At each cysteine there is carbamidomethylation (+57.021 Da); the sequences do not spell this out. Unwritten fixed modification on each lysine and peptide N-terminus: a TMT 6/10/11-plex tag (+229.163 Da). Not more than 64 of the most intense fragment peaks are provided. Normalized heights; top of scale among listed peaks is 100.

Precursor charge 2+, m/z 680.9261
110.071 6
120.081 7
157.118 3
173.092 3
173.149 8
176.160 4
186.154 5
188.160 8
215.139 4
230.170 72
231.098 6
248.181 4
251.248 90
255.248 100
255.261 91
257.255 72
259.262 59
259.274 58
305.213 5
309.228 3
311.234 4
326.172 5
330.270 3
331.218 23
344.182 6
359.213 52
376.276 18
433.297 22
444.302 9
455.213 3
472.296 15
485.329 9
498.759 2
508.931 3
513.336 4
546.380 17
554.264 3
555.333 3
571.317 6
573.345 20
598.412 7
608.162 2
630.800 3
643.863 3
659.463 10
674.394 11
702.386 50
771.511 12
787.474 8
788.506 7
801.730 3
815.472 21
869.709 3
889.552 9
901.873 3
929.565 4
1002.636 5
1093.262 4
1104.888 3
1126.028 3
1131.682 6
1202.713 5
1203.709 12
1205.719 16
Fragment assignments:
ion	m/z
tag ion	230.17
int(ITE-H2O)	326.17
a1	331.22
int(ITE)	344.18
b1	359.21
y1	376.28
y2	433.30
a2	444.30
b2	472.30
y3	546.38
b3-H2O	555.33
b3	573.35
y4	659.46
a4	674.39
b4	702.39
a5	787.47
y5	788.51
b5	815.47
y6	889.55
y7	1002.64
Suggested sequence: EITELLGK (prob. 99%)
Calculated monoisotopic mass: 1359.8379 Da
Precursor mass error: -0.2 ppm
Matched intensity: 37%

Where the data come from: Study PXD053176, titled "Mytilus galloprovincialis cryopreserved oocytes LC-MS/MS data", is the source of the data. Species sampled: Mytilus galloprovincialis. Sample details: material: oocytes; multiplexed conditions: seawater control, DMSO 1.5 M, ethylene glycol 1.5 M, each cryoprotectant with flash freezing or monitored slow freezing; fraction: 6. Cleaved with trypsin. MS/MS acquired on LTQ Orbitrap Elite.